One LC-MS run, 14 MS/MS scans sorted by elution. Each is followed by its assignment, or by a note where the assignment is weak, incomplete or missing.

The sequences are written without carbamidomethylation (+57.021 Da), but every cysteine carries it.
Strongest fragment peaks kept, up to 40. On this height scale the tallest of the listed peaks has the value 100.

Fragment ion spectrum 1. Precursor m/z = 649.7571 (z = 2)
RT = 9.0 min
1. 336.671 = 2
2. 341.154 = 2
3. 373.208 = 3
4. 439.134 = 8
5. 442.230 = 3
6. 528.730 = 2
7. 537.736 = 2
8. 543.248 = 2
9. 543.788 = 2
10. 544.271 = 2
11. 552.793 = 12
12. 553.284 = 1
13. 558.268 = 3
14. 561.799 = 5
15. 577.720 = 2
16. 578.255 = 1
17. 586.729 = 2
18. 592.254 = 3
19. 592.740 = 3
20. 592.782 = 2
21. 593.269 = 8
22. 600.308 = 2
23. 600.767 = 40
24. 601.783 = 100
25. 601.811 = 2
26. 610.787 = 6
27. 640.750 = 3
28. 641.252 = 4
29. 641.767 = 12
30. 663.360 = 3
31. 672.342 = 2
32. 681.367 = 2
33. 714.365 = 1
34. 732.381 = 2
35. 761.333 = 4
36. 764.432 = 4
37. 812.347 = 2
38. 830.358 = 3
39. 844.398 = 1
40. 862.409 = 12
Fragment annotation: {"y3 +PEK": 373.21, "y10^2": 592.25, "y4-98": 442.23, "y10-98^2": 543.25, "precursor-98^2": 600.77, "precursor-18^2": 640.75, "precursor-17^2": 641.25}
Best hit: DRGMPSDS(ph)PEK
Probability correct: 30%
Close rivals: DRGMPS(ph)DSPEK - 10%
The peaks do not settle the modification site.
Precursor neutral mass: 1297.500 Da

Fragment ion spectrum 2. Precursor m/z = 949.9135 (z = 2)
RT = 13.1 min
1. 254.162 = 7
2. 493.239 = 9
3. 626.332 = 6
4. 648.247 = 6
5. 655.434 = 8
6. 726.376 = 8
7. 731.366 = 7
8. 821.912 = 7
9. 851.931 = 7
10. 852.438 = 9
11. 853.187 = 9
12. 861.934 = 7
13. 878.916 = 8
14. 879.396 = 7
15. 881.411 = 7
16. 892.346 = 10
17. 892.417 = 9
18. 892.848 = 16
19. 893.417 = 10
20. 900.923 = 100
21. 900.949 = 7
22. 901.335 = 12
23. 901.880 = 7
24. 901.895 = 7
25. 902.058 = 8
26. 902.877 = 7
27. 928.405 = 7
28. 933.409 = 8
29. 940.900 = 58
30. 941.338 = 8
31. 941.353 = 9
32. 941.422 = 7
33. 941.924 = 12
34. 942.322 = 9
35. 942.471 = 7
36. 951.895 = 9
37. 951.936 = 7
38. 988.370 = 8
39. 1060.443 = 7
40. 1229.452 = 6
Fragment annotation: {"b2 +RP": 254.16, "b6": 626.33, "b10-18": 1060.44, "precursor-98^2": 900.92, "precursor-18^2": 940.90}
Best hit: RPAEATSS(ph)PTS(ph)PERPR
Probability correct: 20%
Close rivals: RPAEATS(ph)S(ph)PTSPERPR - 10%; RPAEATS(ph)SPTS(ph)PERPR - 10%; RPAEATSS(ph)PT(ph)SPERPR - 5%
The peaks do not settle the modification site.
Precursor neutral mass: 1897.812 Da

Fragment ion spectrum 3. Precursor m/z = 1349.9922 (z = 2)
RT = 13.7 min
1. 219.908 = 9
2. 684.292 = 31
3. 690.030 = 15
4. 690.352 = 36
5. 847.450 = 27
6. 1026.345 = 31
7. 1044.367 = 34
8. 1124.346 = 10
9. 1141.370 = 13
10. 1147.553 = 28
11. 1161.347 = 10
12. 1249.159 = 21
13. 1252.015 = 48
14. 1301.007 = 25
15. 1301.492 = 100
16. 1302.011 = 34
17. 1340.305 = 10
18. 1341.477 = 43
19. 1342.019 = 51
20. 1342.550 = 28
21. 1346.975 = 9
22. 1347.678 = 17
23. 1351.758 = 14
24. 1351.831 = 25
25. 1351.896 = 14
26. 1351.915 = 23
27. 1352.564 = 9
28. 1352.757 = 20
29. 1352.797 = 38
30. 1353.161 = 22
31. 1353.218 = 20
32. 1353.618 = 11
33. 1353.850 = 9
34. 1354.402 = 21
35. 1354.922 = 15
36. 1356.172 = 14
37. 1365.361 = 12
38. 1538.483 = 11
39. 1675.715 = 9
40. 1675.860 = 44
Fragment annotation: {"y8": 690.35, "y12": 1147.55, "b9": 1026.35, "b10 +D": 1141.37, "b7-98": 684.29, "b10-17": 1124.35, "precursor-98^2": 1301.01, "precursor-17^2": 1341.48}
Best hit: NNT(ph)AAETEDDES(ph)DGEDRGGGTSGVR
Probability correct: 30%
Close rivals: NNTAAET(ph)EDDES(ph)DGEDRGGGTSGVR - 25%
The peaks do not settle the modification site.
Precursor neutral mass: 2697.970 Da

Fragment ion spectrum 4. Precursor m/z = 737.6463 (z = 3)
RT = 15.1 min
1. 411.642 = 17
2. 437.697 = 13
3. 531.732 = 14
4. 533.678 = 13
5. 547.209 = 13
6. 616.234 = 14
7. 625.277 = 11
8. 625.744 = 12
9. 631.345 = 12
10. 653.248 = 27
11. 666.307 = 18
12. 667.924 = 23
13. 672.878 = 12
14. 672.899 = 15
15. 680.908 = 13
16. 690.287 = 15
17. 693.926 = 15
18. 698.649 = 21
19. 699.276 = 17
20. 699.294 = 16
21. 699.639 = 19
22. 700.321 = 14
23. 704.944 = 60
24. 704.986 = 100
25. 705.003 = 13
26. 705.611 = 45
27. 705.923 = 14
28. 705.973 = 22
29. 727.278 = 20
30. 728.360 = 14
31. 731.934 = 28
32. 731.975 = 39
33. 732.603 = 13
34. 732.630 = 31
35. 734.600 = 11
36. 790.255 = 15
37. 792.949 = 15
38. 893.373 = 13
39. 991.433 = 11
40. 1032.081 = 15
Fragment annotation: {"b11^2": 625.74, "y7-17": 728.36, "b7-17": 699.29, "precursor-98^3": 704.99, "precursor-17^3": 731.98}
Best hit: QRGSETGSET(ph)HESDLAPSDK
Probability correct: 15%
Close rivals: QRGSETGS(ph)ETHESDLAPSDK - 15%; QRGS(ph)ETGSETHESDLAPSDK - 10%; QRGSETGSETHES(ph)DLAPSDK - 5%
The peaks do not settle the modification site.
Precursor neutral mass: 2209.917 Da

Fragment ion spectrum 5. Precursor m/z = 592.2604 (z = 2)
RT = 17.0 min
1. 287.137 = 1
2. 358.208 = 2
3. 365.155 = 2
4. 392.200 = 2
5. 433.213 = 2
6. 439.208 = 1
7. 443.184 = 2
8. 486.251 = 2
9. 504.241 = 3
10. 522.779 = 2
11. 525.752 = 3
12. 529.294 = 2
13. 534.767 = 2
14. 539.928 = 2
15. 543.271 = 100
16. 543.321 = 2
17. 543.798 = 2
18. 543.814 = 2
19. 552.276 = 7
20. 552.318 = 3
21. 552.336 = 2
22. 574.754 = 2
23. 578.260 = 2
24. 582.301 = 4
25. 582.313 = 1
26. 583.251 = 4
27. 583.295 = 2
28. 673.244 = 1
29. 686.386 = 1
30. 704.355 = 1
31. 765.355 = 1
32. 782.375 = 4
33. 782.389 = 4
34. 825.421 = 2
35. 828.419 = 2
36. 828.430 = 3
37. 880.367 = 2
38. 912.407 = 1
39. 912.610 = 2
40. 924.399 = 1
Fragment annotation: {"y4": 504.24, "b8": 880.37, "y2-17": 287.14, "b6-98": 582.30, "b8-98": 782.38, "precursor-98^2": 543.27, "precursor-18^2": 583.25}
Best hit: GVRS(ph)AEEAER
Probability correct: 45%
Precursor neutral mass: 1182.506 Da

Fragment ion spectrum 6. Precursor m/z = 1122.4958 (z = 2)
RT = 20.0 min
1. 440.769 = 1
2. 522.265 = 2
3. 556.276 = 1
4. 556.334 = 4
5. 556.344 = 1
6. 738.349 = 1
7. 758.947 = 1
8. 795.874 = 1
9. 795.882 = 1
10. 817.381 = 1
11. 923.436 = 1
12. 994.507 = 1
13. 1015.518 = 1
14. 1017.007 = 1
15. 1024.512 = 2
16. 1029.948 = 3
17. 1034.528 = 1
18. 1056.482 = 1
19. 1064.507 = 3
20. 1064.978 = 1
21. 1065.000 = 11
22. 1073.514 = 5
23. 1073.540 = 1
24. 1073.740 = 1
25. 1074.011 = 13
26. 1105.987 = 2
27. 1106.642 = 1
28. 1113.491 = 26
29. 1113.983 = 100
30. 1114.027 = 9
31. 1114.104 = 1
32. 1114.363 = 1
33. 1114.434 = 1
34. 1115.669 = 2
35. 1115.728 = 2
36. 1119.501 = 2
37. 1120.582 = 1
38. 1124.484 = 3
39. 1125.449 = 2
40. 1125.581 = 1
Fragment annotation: {"y4": 556.33, "y7 +SVT(ph)": 923.44, "y13^2": 795.87, "y17^2": 1029.95, "y12-18^2": 738.35, "b6-98": 556.28, "precursor-98^2": 1073.51, "precursor-18^2": 1113.49, "precursor-17^2": 1113.98}
Best hit: QGSITS(ph)PQANEQSVT(ph)PQRR
Probability correct: 20%
Close rivals: QGS(ph)ITSPQANEQSVT(ph)PQRR - 15%; QGSITS(ph)PQANEQS(ph)VTPQRR - 10%; QGS(ph)ITSPQANEQS(ph)VTPQRR - 5%
The peaks do not settle the modification site.
Precursor neutral mass: 2242.977 Da

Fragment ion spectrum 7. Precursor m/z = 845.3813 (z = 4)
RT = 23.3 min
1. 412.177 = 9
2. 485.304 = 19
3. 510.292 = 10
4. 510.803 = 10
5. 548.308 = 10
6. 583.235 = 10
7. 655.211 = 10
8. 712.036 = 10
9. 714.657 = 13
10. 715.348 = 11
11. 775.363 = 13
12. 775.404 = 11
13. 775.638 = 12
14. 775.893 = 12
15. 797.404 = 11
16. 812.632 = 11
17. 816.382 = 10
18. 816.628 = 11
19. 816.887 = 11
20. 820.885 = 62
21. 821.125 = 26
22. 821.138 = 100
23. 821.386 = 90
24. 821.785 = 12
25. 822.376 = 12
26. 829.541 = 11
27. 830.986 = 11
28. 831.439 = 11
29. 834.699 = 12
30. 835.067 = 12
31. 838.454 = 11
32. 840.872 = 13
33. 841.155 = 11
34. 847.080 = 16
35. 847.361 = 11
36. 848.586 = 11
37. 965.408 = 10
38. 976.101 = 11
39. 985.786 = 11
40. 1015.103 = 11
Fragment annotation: {"y4": 485.30, "y9^2": 510.29, "y26^4": 775.36, "b24^3": 965.41, "precursor-98^4": 820.89, "precursor-18^4": 840.87, "precursor-98^4 13C": 821.14, "precursor-98^4 13C2": 821.39}
Best hit: S(ph)LENETLNKEEDCHS(ph)PTSKPPKPDQPLK
Probability correct: 20%
Close rivals: SLENETLNKEEDCHS(ph)PTS(ph)KPPKPDQPLK - 10%; S(ph)LENETLNKEEDCHSPTS(ph)KPPKPDQPLK - 10%; SLENET(ph)LNKEEDCHS(ph)PTSKPPKPDQPLK - 5%
The peaks do not settle the modification site.
Precursor neutral mass: 3377.496 Da

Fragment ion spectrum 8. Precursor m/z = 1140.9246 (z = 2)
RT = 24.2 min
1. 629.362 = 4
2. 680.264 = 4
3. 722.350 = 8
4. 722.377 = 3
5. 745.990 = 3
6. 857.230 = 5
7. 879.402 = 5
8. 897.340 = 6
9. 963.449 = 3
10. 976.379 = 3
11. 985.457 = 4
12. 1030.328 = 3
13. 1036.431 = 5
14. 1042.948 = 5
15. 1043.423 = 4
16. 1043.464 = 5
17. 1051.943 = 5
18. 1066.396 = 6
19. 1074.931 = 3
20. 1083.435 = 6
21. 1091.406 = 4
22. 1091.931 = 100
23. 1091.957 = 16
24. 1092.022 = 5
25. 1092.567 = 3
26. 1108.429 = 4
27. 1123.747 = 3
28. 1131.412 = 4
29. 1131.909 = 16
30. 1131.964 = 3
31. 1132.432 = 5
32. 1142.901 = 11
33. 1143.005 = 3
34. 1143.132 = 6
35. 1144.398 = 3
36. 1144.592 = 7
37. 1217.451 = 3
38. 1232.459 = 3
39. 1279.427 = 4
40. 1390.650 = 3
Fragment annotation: {"y6": 722.35, "b8": 976.38, "b9 +D": 1091.41, "precursor-98^2": 1091.93, "precursor-18^2": 1131.91}
Best hit: LSSS(ph)DRYSDAS(ph)DDSFSEPR
Probability correct: 15%
Close rivals: LS(ph)SSDRYSDAS(ph)DDSFSEPR - 15%; LSS(ph)SDRYSDAS(ph)DDSFSEPR - 10%; LSSSDRY(ph)SDAS(ph)DDSFSEPR - 5%
The peaks do not settle the modification site.
Precursor neutral mass: 2279.835 Da

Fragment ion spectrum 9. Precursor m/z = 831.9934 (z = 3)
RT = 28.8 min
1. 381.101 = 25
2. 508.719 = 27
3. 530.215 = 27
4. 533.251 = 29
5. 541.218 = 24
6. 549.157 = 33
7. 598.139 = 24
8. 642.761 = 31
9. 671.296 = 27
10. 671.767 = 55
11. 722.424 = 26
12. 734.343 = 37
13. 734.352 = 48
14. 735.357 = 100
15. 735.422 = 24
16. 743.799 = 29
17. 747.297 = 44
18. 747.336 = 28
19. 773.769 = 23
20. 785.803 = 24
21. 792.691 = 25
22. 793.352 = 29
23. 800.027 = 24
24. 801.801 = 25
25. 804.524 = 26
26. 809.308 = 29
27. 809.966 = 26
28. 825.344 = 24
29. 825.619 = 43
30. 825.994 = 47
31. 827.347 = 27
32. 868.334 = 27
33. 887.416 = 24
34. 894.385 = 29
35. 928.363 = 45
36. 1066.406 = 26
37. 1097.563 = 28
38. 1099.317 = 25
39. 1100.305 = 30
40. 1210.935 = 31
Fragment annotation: {"y7": 734.35, "y8 +C": 894.39, "b9^2": 541.22, "y14-17^2": 747.30, "precursor-18^3": 825.99}
Best hit: YRPDS(ph)LDGPMEGDSCPTGNSMK
Probability correct: 30%
Close rivals: YRPDSLDGPMEGDS(ph)CPTGNSMK - 25%; Y(ph)RPDSLDGPMEGDSCPTGNSMK - 5%
The peaks do not settle the modification site.
Precursor neutral mass: 2492.958 Da

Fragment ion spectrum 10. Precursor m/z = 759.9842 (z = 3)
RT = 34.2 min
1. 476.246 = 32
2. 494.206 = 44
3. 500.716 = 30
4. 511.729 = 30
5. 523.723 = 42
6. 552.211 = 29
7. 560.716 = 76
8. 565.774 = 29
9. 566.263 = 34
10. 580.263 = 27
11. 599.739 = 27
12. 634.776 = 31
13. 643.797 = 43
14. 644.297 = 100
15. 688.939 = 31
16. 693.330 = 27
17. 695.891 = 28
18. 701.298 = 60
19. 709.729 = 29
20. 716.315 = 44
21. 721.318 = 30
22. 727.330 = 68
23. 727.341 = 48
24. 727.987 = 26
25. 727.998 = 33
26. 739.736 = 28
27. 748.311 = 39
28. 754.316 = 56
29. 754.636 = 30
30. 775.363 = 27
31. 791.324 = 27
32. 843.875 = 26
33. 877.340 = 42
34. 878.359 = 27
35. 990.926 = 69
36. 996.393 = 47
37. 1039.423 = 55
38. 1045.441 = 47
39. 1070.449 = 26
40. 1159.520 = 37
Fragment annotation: {"y4": 476.25, "y7 +S(ph)SF": 877.34, "y9^2 +QD": 560.72, "y17^2": 1039.42, "b9": 1045.44, "b11^2 +IQ": 643.80, "b12^2 +D": 701.30, "y6-17": 693.33, "y9-98^2": 511.73, "y9-17^2": 552.21, "b11-18^2": 634.78, "precursor-98^3": 727.33, "precursor-17^3": 754.32}
Best hit: SLSEIHS(ph)PNIQDS(ph)SFDSVR
Probability correct: 45%
Close rivals: SLSEIHS(ph)PNIQDSS(ph)FDSVR - 30%
The peaks do not settle the modification site.
Precursor neutral mass: 2276.931 Da

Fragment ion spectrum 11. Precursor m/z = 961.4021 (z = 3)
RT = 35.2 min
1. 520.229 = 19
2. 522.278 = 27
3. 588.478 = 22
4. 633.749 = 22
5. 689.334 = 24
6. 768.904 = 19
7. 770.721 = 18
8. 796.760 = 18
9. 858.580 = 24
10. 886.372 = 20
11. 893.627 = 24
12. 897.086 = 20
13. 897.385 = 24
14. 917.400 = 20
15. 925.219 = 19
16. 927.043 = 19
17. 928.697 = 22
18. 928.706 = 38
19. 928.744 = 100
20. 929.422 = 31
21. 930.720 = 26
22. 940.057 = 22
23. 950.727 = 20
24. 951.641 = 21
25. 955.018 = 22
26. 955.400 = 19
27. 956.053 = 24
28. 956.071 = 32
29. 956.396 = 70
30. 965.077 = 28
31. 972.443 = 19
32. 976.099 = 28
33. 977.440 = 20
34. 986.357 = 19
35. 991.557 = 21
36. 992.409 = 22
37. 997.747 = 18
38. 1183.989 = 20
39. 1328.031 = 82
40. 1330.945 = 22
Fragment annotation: {"y10^2": 633.75, "y23^2": 1328.03, "b7": 689.33, "precursor-98^3": 928.74, "precursor-18^3": 955.40}
Best hit: VQSGM(ox)GLILQGYES(ph)GS(ph)EEEGEIHEK
Probability correct: 35%
Close rivals: VQSGM(ox)GLILQGY(ph)ESGS(ph)EEEGEIHEK - 10%; VQSGM(ox)GLILQGY(ph)ES(ph)GSEEEGEIHEK - 5%
The peaks do not settle the modification site.
Precursor neutral mass: 2881.184 Da

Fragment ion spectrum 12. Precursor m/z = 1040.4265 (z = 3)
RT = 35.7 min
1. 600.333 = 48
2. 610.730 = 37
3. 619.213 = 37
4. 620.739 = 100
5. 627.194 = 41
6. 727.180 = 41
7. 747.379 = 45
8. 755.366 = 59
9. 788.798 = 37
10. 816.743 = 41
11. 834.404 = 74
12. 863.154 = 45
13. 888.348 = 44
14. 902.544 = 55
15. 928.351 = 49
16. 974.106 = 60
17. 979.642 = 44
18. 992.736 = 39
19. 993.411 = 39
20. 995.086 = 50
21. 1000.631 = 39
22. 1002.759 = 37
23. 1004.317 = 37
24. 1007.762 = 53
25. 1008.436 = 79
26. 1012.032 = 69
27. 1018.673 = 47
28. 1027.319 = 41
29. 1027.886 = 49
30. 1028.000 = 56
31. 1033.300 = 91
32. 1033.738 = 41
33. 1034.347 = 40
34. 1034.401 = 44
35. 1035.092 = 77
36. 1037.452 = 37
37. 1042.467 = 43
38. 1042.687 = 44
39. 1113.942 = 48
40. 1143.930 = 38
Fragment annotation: {"y6": 747.38, "y7 +S": 834.40, "precursor-98^3": 1007.76}
Best hit: LEDSEVRSVAS(ph)NQS(ph)EMEFSSLQDM(ox)PK
Probability correct: 10%
Close rivals: LEDSEVRS(ph)VASNQS(ph)EMEFSSLQDM(ox)PK - 10%; LEDS(ph)EVRSVASNQS(ph)EMEFSSLQDM(ox)PK - 10%; LEDS(ph)EVRSVAS(ph)NQSEMEFSSLQDM(ox)PK - 10%
The peaks do not settle the modification site.
Precursor neutral mass: 3118.258 Da

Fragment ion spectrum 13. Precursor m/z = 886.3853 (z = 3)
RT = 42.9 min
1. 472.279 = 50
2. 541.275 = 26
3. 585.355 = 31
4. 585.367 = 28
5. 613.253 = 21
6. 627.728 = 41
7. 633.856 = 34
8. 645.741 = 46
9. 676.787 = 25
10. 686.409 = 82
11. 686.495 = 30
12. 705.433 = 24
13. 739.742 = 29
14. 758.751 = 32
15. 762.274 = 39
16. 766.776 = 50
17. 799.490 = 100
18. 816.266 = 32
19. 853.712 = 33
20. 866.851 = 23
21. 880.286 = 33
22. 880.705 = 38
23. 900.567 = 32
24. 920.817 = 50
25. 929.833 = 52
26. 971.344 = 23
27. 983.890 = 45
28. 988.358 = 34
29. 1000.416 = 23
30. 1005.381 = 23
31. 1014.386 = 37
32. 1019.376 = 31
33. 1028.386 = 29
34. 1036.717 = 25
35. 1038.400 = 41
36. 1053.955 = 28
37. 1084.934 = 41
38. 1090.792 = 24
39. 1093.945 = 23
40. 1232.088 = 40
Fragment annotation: {"y4": 472.28, "y5 +I": 585.37, "y6 +T": 686.41, "y7 +L": 799.49, "b15^2": 880.29, "b16^2 +V": 929.83, "b14-98^2": 766.78, "b16-18^2": 920.82, "b18-17^2": 1028.39, "b19-17^2": 1084.93, "precursor-98^3": 853.71, "precursor-17^3": 880.71}
Best hit: ALS(ph)S(ph)LHGDDQDSEDEVLTIPEVK
Probability correct: 35%
Close rivals: ALSS(ph)LHGDDQDS(ph)EDEVLTIPEVK - 30%; ALS(ph)SLHGDDQDS(ph)EDEVLTIPEVK - 20%
The peaks do not settle the modification site.
Precursor neutral mass: 2656.134 Da

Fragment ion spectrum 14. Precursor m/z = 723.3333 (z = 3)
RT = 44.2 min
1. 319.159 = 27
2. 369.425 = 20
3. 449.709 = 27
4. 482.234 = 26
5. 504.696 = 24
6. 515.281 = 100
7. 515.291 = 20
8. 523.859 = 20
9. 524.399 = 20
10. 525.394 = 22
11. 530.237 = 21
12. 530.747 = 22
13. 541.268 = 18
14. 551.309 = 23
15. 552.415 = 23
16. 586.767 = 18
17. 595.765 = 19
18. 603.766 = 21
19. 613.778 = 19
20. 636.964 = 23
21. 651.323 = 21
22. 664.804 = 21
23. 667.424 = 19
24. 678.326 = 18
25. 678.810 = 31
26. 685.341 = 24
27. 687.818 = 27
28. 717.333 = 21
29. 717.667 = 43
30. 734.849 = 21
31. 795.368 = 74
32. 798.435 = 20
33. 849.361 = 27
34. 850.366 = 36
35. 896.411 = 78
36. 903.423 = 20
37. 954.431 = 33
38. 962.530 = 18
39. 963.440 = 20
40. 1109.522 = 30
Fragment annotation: nothing assigned
Best hit: unidentified
Precursor neutral mass: 2166.978 Da

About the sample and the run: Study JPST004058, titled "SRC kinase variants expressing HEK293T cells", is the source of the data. This one is from Homo sapiens. Lysate digested with EasyPep Mini kit; phosphopeptides enriched with High-Select TiO2 kit; LC-MS/MS. Experimental condition: strain: HEK293T; material: cell lysate; extract: TiO2 phosphopeptide enrichment; genotype: GFP only (control). The digest was prepared with trypsin.